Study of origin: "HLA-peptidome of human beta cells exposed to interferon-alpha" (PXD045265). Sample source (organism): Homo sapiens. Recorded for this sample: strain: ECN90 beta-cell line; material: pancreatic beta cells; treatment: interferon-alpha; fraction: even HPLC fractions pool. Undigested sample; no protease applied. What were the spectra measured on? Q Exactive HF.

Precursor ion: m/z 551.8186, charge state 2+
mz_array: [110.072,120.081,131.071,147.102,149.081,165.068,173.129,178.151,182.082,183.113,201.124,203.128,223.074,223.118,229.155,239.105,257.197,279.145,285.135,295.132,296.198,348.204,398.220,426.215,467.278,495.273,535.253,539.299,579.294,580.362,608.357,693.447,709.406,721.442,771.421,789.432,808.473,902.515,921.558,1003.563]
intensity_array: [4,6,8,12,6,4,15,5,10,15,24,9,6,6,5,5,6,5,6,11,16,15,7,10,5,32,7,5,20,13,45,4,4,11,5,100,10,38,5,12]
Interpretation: VTIPIHFIY
Reliability: near certain
Share of listed intensity explained: 72%
Backbone bonds with an ion: 6 of 8
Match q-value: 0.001
Precursor neutral mass: 1101.623 Da
Assigned peaks:
182.082: y1 +Y
579.294: y4 +HFI
789.432: y6 +PI
902.515: y7 +I
1003.563: y8 +T
201.124: b2 +VT
808.473: b7
921.558: b8 +I
183.113: b2-H2O
296.198: b3-H2O
173.129: a2
285.135: int. HF
348.204: int. PIH
398.220: int. IHF
495.273: int. PIHF
608.357: int. PIHFI
110.072: imm H
120.081: imm F